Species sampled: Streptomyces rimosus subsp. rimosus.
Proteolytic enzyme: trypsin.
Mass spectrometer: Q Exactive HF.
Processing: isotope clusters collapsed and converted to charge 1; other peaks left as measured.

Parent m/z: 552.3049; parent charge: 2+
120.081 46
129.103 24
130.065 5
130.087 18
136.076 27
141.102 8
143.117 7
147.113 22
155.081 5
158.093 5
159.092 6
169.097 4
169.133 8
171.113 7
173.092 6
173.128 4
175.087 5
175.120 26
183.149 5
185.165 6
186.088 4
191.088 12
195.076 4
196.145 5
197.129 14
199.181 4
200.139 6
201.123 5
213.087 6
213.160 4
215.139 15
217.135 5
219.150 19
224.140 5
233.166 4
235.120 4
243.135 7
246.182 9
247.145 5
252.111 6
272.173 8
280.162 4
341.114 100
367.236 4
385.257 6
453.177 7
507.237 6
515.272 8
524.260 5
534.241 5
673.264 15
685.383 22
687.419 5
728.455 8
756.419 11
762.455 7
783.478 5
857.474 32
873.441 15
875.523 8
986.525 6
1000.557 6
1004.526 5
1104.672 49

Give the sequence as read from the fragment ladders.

Precursor m/z 552.3049, charge 2+, neutral mass 1102.595 Da.

With water plus a proton (19.018) as the starting point, the y ladder from the C-terminus reads:
y1 175.120: +156.102 = R
y2 272.173: +97.053 = P
y4 515.272: +243.099 = a gap consistent with D + Q, or E + N, or G + W
y6 685.383: +170.111 = a gap consistent with A + V, or G + L/I
y7 756.419: +71.036 = A
y8 857.474: +101.055 = T
y9 1004.526: +147.052 = F
From the last y ion to the whole peptide (MH+): 99.08 = V

Reading, N- to C-terminus: VFTA[170.111][243.099]PR (unresolved stretches are given as masses).

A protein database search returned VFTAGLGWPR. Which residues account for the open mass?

The gap of 170.111 is GL, calculated 170.106.
The gap of 243.099 is GW, calculated 243.101.
Calculated mass 1102.592 Da; observed 1102.595 Da.

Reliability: very strong
Matched peaks:
m/z 175.120: y1 +R
m/z 272.173: y2 +P
m/z 515.272: y4 +GW
m/z 685.383: y6 +GL
m/z 756.419: y7 +A
m/z 857.474: y8 +T
m/z 1004.526: y9 +F
m/z 247.145: b2 +VF
m/z 158.093: y1-NH3
m/z 986.525: y9-H2O
m/z 219.150: a2
m/z 120.081: immonium F
m/z 159.092: immonium W